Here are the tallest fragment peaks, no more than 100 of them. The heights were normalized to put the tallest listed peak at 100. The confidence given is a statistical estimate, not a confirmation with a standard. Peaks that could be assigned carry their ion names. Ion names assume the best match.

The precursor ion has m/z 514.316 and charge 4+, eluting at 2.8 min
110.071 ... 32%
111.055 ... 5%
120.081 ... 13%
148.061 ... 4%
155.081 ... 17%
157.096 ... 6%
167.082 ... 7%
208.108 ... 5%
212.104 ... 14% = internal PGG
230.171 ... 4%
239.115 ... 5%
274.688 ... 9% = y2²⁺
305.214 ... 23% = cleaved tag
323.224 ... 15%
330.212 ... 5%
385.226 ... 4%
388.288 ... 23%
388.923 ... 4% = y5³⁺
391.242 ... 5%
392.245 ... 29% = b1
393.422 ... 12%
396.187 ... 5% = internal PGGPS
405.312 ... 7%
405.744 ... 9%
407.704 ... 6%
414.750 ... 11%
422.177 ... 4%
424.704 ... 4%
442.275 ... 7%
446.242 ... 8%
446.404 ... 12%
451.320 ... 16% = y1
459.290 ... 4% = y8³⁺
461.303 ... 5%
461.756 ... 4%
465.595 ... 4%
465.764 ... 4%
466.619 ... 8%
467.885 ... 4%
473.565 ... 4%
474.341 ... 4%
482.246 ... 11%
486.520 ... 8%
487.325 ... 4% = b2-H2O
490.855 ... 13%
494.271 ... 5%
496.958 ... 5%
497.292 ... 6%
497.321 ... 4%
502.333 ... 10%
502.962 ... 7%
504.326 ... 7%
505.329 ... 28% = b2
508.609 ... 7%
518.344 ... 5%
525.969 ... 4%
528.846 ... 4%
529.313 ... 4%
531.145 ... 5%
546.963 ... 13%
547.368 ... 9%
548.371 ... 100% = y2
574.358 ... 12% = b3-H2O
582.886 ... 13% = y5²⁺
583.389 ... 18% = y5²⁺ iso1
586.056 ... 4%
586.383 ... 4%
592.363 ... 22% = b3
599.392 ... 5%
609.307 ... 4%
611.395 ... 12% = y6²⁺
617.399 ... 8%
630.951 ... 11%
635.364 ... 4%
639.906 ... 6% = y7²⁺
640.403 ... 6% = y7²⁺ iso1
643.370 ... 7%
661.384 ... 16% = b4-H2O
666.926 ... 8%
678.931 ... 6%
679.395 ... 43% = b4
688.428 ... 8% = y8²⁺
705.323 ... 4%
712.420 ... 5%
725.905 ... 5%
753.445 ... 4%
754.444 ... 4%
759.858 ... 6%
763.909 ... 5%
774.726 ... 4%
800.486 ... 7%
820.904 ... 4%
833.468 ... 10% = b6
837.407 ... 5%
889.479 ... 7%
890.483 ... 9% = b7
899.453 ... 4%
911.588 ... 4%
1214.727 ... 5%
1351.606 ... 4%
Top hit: (tmtpro)-SLSSPGGPSK(tmtpro)PK(tmtpro) (99%)
Monoisotopic mass: 2053.2353 Da
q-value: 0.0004
Protein match: Tether containing UBX domain for GLUT4 (ASPSCR1, Q9BZE9)
Organism: Homo sapiens
Measured neutral mass: 2053.235 Da
Order not fixed by the main ion series: P8-K10

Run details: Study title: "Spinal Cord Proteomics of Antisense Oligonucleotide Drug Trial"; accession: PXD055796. The sample was taken from Homo sapiens. Sample details: run type: fraction series; material: spinal cord tissue; extract: high-pH reversed-phase peptide fraction; fraction: 28. The peptides result from digestion with trypsin. Tandem mass spectra were obtained on Orbitrap Astral by means of HCD fragmentation.